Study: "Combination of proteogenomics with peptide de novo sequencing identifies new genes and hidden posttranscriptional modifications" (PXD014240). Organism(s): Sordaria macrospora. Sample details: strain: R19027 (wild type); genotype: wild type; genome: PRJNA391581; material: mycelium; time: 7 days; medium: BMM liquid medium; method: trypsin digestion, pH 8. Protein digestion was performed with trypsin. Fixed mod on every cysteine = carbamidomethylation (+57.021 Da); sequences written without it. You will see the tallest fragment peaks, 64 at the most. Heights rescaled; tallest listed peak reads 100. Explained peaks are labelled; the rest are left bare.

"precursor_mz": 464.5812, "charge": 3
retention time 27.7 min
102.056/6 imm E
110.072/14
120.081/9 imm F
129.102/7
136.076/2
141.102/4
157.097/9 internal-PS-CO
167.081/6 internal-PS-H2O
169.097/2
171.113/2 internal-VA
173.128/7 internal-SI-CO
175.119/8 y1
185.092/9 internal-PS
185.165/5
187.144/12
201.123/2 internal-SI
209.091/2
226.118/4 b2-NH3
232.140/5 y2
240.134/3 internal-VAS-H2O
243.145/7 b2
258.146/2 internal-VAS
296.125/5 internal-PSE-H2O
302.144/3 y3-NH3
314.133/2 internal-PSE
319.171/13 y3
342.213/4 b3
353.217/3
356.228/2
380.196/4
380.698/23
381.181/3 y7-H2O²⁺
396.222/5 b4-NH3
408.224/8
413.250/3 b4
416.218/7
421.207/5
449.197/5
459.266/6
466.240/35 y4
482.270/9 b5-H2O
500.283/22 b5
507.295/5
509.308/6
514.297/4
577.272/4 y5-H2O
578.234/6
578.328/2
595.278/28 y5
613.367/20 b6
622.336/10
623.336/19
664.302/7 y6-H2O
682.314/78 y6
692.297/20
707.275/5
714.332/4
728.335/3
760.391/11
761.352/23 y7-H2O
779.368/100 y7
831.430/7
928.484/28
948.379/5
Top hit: NKVASIPSEFSGR (confident, 99%)
Molecular formula: C60H98N18O20
Mass error: +0.9 ppm
Cleavages seen: 11 of 12
Source protein: Peptide hydrolase (SMACR_01180, A0A8S8ZSW9)
Residues whose order the peaks leave open: N1-K2